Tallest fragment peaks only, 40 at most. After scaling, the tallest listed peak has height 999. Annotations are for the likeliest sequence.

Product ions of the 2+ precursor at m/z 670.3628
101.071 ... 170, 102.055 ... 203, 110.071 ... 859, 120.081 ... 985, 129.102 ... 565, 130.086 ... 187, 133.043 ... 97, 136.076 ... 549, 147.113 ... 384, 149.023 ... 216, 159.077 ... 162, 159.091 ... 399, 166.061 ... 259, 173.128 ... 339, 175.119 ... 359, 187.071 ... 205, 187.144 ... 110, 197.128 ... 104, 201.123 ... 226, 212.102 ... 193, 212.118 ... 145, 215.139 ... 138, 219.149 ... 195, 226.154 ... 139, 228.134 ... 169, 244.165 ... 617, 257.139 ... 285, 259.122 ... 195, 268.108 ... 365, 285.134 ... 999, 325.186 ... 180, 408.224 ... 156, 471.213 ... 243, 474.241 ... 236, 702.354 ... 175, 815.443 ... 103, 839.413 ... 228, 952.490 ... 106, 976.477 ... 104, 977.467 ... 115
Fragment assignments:
y1 147.113
y2 244.165
b2 285.134
b3 471.213
y1-H2O 129.102
y1-NH3 130.086
y2-H2O 226.154
a2 257.139
internal-IT-CO 187.144
internal-IT-H2O 197.128
internal-PN 212.102
internal-IT 215.139
internal-NI 228.134
internal-PNI 325.186
imm(H) 110.071
imm(F) 120.081
imm(W) 159.091
Ranking:
- FHWSPNITLPK (confidence 90%)
Calculated mass: 1338.7085 Da; From protein: Neuroblast differentiation-associated protein AHNAK (A0A913KUR9); Location: 494-504; Taxon: Schistosoma mansoni; Measured neutral mass: 1338.711 Da; Order taken from the database: F1-H2, S4-L9

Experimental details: Origin (species): Schistosoma mansoni. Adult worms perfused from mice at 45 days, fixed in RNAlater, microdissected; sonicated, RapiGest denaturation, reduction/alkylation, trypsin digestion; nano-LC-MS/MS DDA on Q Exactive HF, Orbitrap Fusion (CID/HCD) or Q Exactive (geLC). Conditions of this sample: material: male head; time: adult, 45 days after mouse infection; sex: male. The digesting enzyme was trypsin.